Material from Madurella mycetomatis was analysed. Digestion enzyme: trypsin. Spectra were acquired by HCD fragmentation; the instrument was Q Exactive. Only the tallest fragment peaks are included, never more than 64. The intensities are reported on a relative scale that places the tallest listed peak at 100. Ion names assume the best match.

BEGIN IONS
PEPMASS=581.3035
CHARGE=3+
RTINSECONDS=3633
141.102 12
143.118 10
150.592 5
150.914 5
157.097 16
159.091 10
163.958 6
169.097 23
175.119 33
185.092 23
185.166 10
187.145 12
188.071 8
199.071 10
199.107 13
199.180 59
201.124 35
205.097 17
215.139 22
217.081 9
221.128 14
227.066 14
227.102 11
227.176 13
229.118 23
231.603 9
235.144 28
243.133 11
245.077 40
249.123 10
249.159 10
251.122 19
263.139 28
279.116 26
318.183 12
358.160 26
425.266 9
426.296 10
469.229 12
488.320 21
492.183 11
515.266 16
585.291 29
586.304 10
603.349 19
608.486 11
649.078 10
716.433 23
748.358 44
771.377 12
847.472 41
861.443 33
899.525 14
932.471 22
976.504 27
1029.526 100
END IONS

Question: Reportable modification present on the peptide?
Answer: Yes. To be listed: carbamidomethylation on C11.

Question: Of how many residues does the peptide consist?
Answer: Residue count: 14.

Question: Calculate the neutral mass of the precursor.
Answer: Subtract 1.00728 from the m/z and multiply the result by 3: 1740.889 Da.

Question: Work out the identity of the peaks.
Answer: y1 at 175.119, y3 at 425.266, y4 at 585.291, y5 at 748.358, y6 at 861.443, y7 at 932.471, y8 at 1029.526, y8^2 at 515.266, b2 at 227.176, a2 at 199.180, internal LED at 358.160

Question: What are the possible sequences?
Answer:
1) LLEDLEPALYC(cam)HLR (firm, 99%)

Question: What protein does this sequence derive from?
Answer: GTPase-activating protein GYP5 (MMYC01_200760, A0A175WG15), residues 592 to 605.

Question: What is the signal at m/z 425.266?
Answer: Peak at m/z 425.266, assigned y3: the last 3 residues (HLR), charge 1+.